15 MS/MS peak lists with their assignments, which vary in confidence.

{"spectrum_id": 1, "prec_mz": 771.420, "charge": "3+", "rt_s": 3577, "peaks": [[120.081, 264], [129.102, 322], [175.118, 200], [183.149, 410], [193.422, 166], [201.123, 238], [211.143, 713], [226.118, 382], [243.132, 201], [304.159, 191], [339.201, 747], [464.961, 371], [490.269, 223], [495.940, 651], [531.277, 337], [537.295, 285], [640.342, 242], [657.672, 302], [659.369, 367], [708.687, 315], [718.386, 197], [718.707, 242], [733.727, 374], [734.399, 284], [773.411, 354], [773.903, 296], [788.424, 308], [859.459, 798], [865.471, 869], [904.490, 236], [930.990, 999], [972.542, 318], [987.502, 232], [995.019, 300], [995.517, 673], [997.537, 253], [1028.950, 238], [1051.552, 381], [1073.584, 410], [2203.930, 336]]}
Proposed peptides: {"LPLQMALTELETLAEKLNER": "99%"}
Fragment assignments: y16²⁺ (930.990), y15²⁺ (865.471), y7 (859.459), int PLQ (339.201), b2 (211.143), y17²⁺ isotope (995.517), a2 (183.149), y9 (1073.584), y18²⁺ (1051.552), y19³⁺ (733.727), y13²⁺ (773.411), y8 (972.542), y6 (788.424), y17²⁺ (995.019), y9²⁺ (537.295), b9 (997.537), int EL (243.132), y1 (175.118), y2 (304.159)

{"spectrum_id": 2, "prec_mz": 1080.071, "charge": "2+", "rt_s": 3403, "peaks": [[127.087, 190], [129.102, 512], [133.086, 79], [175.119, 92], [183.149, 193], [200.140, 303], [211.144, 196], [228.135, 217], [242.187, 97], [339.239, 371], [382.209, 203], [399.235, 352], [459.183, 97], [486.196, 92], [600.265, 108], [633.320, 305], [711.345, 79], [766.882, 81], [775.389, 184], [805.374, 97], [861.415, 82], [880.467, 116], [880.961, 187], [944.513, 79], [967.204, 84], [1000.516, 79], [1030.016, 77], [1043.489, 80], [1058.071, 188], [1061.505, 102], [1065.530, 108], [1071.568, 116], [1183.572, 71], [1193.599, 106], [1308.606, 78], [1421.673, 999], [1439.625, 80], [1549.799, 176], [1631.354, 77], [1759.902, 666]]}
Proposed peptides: {"(+43.01)-NLKPIKPMQFLGDEETVR picked at isotope +1": "90%"}
Fragment assignments: y12 (1421.673), y15 (1759.902), int LKP (339.239), b3 (399.235), y5 (633.320), b3-NH3 (382.209), int PI (211.144), int PI-CO (183.149), y15²⁺ isotope (880.961), y13²⁺ (775.389), y13 (1549.799), y15²⁺ (880.467), y9 (1065.530), y10 (1193.599), y7 (805.374), int LK (242.187), y1 (175.119), y13-NH3²⁺ (766.882), y16²⁺ (944.513), y12²⁺ (711.345)

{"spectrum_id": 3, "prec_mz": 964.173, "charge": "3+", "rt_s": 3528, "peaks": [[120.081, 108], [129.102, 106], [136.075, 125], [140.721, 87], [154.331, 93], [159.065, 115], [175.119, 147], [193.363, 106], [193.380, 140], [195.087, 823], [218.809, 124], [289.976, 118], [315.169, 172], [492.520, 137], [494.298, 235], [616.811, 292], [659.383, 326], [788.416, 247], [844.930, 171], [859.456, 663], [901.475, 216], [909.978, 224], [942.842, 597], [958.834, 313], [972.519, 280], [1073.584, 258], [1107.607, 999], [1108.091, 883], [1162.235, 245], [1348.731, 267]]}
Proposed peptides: {"GHPDRLPLQM(+15.99)ALTELETLAEKLNER": "90%"}
Fragment assignments: y19²⁺ (1108.091), b2 (195.087), y7 (859.456), p-CH4SO³⁺ (942.842), y5 (659.383), b11²⁺ (616.811), y23²⁺ (1348.731), y9 (1073.584), y6 (788.416), b15²⁺ (844.930), y1 (175.119)

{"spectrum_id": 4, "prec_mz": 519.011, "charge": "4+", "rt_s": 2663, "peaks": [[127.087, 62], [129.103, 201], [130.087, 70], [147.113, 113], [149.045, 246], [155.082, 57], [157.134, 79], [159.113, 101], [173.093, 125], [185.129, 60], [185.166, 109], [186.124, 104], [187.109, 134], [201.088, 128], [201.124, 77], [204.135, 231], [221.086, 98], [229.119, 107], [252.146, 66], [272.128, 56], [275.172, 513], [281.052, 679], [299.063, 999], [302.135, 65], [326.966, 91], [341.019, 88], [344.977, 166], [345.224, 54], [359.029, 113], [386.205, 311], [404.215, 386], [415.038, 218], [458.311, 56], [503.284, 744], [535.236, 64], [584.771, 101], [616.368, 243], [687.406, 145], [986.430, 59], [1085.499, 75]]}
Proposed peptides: {"VSDDTVM(+15.99)HLATAEALVEAGK": "99%"}
Fragment assignments: y5 (503.284), y3 (275.172), y4 (404.215), y4-H2O (386.205), y6 (616.368), y2 (204.135), y1-H2O (129.103), y7 (687.406), b2 (187.109), int AE (201.088), int AT (173.093), y1 (147.113), int VE (229.119), y2-H2O (186.124), b11-H2O²⁺ (584.771), a2 (159.113), int LA-CO (157.134), int TV (201.124), b10 (1085.499), y1-NH3 (130.087), y5²⁺ (252.146), b3 (302.135), int LA (185.129), int AT-H2O (155.082)

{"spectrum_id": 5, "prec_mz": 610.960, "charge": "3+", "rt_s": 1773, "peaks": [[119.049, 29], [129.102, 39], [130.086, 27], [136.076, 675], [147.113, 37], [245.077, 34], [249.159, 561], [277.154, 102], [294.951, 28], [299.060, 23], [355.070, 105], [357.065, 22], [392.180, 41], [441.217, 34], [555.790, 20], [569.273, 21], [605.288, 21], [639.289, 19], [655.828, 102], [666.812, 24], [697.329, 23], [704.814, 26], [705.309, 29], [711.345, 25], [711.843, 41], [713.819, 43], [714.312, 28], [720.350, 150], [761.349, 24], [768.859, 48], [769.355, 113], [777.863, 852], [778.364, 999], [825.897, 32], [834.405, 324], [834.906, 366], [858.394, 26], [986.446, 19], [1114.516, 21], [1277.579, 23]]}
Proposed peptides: {"YLDEAEREKQQYMK": "99%"}
Fragment assignments: y12²⁺ isotope (778.364), y12²⁺ (777.863), immonium Y (136.076), a2 (249.159), y13²⁺ isotope (834.906), y13²⁺ (834.405), y11²⁺ (720.350), y12-NH3²⁺ (769.355), y10²⁺ (655.828), b2 (277.154), b3 (392.180), y11-NH3²⁺ (711.843), y1-H2O (129.102), y1 (147.113), int DE (245.077), y3 (441.217), y13-NH3²⁺ (825.897), y1-NH3 (130.086), y11-H2O²⁺ (711.345), y5 (697.329), y4 (569.273), p-NH3³⁺ (605.288), y8²⁺ (555.790)

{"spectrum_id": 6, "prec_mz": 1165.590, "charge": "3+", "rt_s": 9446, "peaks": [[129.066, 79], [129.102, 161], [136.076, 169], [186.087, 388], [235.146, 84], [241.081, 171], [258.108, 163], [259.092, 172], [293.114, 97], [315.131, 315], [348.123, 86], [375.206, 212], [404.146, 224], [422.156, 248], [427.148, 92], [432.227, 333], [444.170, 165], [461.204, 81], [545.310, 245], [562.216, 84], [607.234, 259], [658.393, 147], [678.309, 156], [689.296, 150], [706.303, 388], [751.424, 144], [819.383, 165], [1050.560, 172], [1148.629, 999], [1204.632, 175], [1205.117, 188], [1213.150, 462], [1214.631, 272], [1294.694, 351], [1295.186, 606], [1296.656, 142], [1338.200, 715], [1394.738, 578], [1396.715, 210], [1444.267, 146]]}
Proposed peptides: {"GQEEYVLSYEPVNQQEVNYTRPVIILGPMK picked at isotope +1": "90%"}
Fragment assignments: y20²⁺ (1148.629), y23²⁺ (1338.200), y22²⁺ isotope (1295.186), y24²⁺ (1394.738), y21²⁺ (1213.150), b2 (186.087), b6 (706.303), y22²⁺ (1294.694), y4 (432.227), b3 (315.131), b5 (607.234), int EEY (422.156), y5 (545.310), int EEY-H2O (404.146), y3 (375.206), y21-NH3²⁺ (1204.632), y18²⁺ (1050.560), int EE (259.092), int EE-H2O (241.081), immonium Y (136.076), b7 (819.383), b4 (444.170), int QE (258.108), y1-H2O (129.102), a6 (678.309), y6 (658.393), y25²⁺ (1444.267), y13²⁺ (751.424), int EY (293.114), b4-NH3 (427.148)

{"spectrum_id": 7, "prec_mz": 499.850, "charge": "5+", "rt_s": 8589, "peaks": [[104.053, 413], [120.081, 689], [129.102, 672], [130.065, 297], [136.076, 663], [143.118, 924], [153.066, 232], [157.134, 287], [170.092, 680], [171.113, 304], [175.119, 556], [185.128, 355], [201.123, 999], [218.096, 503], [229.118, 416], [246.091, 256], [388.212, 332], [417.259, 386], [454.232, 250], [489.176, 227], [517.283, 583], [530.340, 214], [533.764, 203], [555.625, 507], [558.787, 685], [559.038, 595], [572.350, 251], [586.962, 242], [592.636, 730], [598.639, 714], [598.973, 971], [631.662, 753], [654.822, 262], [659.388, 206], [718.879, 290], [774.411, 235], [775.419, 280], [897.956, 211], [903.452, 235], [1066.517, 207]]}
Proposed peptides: {"NMQDLVEDLKNKYEDEINKR picked at isotope +1": "90%"}
Fragment assignments: int DL-CO (201.123), y14³⁺ isotope (598.973), y15³⁺ (631.662), y14³⁺ (598.639), immonium Y (136.076), y12³⁺ (517.283), y1 (175.119), y13³⁺ (555.625), a2 (218.096), int DL (229.118), immonium M (104.053), y3 (417.259), y11²⁺ (718.879), y12²⁺ (775.419), b2 (246.091), y6 (774.411), y7 (903.452), b4 (489.176), y4 (530.340), y8 (1066.517), y5 (659.388), y8²⁺ (533.764)

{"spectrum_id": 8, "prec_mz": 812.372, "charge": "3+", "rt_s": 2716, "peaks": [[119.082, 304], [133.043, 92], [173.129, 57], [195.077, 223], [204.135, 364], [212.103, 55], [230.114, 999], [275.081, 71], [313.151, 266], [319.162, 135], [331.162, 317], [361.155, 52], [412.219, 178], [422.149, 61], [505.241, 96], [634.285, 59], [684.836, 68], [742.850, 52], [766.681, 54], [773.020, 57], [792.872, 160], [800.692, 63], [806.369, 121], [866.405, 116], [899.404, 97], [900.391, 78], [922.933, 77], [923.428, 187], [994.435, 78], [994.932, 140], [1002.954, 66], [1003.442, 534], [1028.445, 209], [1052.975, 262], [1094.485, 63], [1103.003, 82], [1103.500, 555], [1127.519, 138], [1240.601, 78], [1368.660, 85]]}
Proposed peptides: {"TQTVC(+57.02)NFTDGALVQ(+0.98)HQEWDGK": "65%", "TQTVC(+57.02)NFTDGALVQHQ(+0.98)EWDGK": "30%"}
Fragment assignments (best match): b2 (230.114), y19²⁺ (1103.500), y17²⁺ (1003.442), y2 (204.135), b3 (331.162), b3-H2O (313.151), y18²⁺ (1052.975), y8 (1028.445), y16²⁺ (923.428), b4-H2O (412.219), y14²⁺ (792.872), y17-NH3²⁺ (994.932), y9 (1127.519), y3 (319.162), p-H2O³⁺ (806.369), y15²⁺ (866.405), y7 (899.404), y4 (505.241), immonium C(cam) (133.043), y12 (1368.660), y17-H2O²⁺ (994.435), y10 (1240.601), int C(+57.02)N (275.081), y12²⁺ (684.836), y19-H2O²⁺ (1094.485), int C(+57.02)NF (422.149), y5 (634.285), b2-H2O (212.103), int TVC(+57.02) (361.155)

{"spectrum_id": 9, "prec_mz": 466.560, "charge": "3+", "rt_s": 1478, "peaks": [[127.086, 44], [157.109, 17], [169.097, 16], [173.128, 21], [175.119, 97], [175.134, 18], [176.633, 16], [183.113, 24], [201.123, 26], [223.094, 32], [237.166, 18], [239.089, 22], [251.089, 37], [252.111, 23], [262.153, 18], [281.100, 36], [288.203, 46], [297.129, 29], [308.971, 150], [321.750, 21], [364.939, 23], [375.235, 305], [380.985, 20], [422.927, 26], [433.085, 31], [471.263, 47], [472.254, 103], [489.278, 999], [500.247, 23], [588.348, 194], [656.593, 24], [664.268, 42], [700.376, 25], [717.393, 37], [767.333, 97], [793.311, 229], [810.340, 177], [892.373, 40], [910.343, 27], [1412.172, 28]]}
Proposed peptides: {"(+43.01)-KNHEEEVNSLR": "90%"}
Fragment assignments: y4 (489.278), y3 (375.235), b6-NH3 (793.311), y5 (588.348), b6 (810.340), y4-NH3 (472.254), y1 (175.119), y4-H2O (471.263), y2 (288.203), b5-NH3 (664.268), b7-NH3 (892.373), y6 (717.393), int SL (201.123), int SL-H2O (183.113), int NH (252.111), int SL-CO (173.128), y1-H2O (157.109)

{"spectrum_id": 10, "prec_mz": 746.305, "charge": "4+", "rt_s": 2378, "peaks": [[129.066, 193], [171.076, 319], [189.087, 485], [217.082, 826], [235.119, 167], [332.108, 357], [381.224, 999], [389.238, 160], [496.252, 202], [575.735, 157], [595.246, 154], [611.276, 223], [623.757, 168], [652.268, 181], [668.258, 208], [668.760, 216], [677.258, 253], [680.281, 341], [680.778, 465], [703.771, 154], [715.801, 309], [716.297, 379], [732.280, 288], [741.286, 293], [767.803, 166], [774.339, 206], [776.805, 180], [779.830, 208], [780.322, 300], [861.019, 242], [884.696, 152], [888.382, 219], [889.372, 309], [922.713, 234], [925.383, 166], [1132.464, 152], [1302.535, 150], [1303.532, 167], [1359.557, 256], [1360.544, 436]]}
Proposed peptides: {"TDN(+0.98)AGDQHGGGGGGGGGAGAAGGGGGGENYDDPHK": "85%", "something else": "15%"}
Fragment assignments: y3 (381.224), b2 (217.082), a2 (189.087), y14²⁺ isotope (680.778), y15²⁺ isotope (716.297), b3 (332.108), y14²⁺ (680.281), y15²⁺ (715.801), b19²⁺ (741.286), b19-H2O²⁺ (732.280), y14 (1359.557), b17²⁺ (677.258), y33³⁺ (922.713), y5 (611.276), y7 (888.382), b17-H2O²⁺ isotope (668.760), y17²⁺ (779.830), b17-H2O²⁺ (668.258), y6 (774.339), y4 (496.252), int AG (129.066), b20²⁺ (776.805), y13 isotope (1303.532), int PH (235.119), b20-H2O²⁺ (767.803), b18-H2O²⁺ (703.771), y13 (1302.535)

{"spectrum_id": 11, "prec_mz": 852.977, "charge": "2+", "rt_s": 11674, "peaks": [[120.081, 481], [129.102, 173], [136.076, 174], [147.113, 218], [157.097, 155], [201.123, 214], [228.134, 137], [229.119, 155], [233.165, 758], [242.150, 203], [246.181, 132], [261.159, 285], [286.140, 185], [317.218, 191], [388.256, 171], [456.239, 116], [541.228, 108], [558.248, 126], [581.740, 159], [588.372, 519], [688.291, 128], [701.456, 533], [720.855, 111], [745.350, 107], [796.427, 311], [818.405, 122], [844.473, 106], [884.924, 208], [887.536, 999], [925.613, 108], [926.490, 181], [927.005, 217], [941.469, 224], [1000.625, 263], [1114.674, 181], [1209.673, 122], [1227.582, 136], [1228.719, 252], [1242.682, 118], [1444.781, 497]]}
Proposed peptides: {"IFN(+0.98)TNNLWISLAAVK": "90%"}
Fragment assignments: y8 (887.536), a2 (233.165), y7 (701.456), y6 (588.372), y13 (1444.781), immonium F (120.081), y14²⁺ (796.427), b2 (261.159), y9 (1000.625), y1 (147.113), int IS (201.123), int AAV (242.150), y3 (317.218), y1-H2O (129.102), y4 (388.256), int NL (228.134), y2 (246.181), b6-NH3 (688.291), b7 (818.405)

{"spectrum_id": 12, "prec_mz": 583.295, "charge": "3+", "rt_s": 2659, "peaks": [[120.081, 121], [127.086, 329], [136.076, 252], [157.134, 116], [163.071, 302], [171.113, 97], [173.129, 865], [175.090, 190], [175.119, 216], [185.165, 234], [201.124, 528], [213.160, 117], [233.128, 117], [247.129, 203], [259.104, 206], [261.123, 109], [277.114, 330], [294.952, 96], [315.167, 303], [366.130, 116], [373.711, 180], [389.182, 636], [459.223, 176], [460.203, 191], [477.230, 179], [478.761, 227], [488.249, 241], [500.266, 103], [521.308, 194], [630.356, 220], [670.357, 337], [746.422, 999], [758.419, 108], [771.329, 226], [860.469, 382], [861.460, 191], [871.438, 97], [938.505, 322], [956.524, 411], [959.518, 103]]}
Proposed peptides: {"IAQ(+0.98)SDYIPTQQDVLR": "50%", "IAQSDYIPTQQDVLR picked at isotope +1": "30%", "AMDQEITVNPQFVQK": "5%", "something else": "15%"}
Fragment assignments (best match): y8 (956.524), y8-H2O (938.505), immonium Y (136.076), y8²⁺ (478.761), y5 (630.356), y1 (175.119), a2 (157.134), y6 (758.419)

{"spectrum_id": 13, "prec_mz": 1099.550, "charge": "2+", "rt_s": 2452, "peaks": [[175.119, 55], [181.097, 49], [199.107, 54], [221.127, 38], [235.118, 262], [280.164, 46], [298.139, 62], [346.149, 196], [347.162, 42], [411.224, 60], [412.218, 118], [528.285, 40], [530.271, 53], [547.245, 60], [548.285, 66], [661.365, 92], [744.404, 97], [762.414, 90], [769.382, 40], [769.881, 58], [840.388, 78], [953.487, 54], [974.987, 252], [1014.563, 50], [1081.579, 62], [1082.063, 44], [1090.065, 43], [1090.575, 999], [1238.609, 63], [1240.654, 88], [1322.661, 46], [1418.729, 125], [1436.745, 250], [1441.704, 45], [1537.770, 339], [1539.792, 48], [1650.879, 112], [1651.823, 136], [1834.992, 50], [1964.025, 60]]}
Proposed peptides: {"TFPTVNPTTGEVIGHVAEGDR picked at isotope +1": "90%"}
Fragment assignments: y15 (1537.770), y19²⁺ (974.987), y16 (1651.823), int PTVN (412.218), b16 (1650.879), y8 (840.388), y12 (1238.609), y5 (547.245), y15²⁺ isotope (769.881), y1 (175.119), y9 (953.487), y3 (347.162), b5-H2O (528.285), y15²⁺ (769.382), a2 (221.127)

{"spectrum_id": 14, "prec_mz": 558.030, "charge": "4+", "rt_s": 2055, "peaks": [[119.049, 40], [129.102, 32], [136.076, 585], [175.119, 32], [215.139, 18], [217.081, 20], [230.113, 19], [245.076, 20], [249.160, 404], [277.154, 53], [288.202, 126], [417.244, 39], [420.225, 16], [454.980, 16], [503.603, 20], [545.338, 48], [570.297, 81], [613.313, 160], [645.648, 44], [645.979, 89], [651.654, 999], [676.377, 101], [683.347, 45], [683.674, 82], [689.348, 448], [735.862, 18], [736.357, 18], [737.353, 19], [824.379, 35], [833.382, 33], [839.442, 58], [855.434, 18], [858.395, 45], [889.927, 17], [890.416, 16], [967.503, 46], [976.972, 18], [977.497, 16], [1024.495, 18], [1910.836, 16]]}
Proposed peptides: {"YLDEAEREKQQYMKELR": "99%"}
Fragment assignments: y15³⁺ (651.654), immonium Y (136.076), y16³⁺ (689.348), a2 (249.160), y14³⁺ (613.313), y2 (288.202), y5 (676.377), y13³⁺ (570.297), y6 (839.442), b2 (277.154), y4 (545.338), y7 (967.503), y3 (417.244), y1 (175.119), int DE-CO (217.081), y11³⁺ (503.603), int DE (245.076), y15²⁺ (976.972), y6²⁺ (420.225)

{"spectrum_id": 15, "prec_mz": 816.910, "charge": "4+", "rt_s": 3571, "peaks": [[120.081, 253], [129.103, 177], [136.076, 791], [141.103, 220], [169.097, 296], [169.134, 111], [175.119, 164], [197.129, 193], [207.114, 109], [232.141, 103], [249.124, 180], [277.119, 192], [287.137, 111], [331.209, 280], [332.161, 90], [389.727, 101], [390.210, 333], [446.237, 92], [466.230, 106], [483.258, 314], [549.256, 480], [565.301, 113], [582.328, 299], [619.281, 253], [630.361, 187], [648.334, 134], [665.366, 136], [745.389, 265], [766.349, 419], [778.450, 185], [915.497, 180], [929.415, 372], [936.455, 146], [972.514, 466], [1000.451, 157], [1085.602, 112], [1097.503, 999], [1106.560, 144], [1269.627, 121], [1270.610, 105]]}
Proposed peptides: {"MKETAEAYLGQPVKHAVITVPAYFNDSQR picked at isotope +1": "50%", "MKETAEAYLGQ(+0.98)PVKHAVITVPAYFNDSQR": "40%"}
Fragment assignments (best match): y9 (1097.503), immonium Y (136.076), y9²⁺ (549.256), y6 (766.349), y7 (929.415), y3 (390.210), int PA (169.097), y5 (619.281), immonium F (120.081), int PA-CO (141.103), int PV (197.129), y1 (175.119), y8 (1000.451), int PV-CO (169.134), int PAY (332.161)

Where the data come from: The sample originates from Homo sapiens. Digestion enzyme: trypsin. Fragmentation was carried out by HCD.